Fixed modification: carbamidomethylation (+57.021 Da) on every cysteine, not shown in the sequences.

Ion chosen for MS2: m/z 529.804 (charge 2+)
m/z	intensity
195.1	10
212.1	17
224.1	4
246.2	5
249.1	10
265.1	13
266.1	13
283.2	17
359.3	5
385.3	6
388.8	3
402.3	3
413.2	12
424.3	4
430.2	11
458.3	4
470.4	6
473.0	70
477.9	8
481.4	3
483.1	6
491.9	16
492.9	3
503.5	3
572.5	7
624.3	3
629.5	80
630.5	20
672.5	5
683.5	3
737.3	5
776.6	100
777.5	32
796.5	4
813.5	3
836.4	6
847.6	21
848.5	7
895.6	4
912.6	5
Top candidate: NPAFGNVIVK
Estimated confidence: 0.99
Modified residues: none
Formula: C49H79N13O13
Monoisotopic mass: 1057.5920 Da
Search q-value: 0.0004
Protein's organism: Mesomycoplasma hyopneumoniae
Stretches of unproven order: none
Peak identities: 195.1 b2-NH3, 212.1 b2, 246.2 y2, 265.1 b3-H2O, 283.2 b3, 359.3 y3, 388.8 y7++, 402.3 a4, 413.2 b4-NH3, 424.3 y8++, 430.2 b4, 458.3 y4, 473.0 y9++, 572.5 y5, 629.5 y6, 630.5 y6 isotope, 683.5 b7-NH3, 776.6 y7, 777.5 y7 isotope, 796.5 b8-NH3, 813.5 b8, 847.6 y8, 848.5 y8 isotope, 895.6 b9-NH3, 912.6 b9

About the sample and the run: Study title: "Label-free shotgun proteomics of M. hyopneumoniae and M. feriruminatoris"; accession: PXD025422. Species in the dataset: Mesomycoplasma hyopneumoniae 232 and Mycoplasma feriruminatoris. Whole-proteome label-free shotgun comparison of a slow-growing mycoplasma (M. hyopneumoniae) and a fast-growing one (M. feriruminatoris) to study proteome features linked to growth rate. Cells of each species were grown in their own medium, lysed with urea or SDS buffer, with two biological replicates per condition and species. Experimental condition: strain: 232; material: cells; medium: Hayflick medium without glucose with 0.5% sodium pyruvate; time: 48 h growth. Digestion: trypsin. Run on LTQ Orbitrap Velos, fragmented with CID. MS2 resolution: low (0.5 m/z tolerance).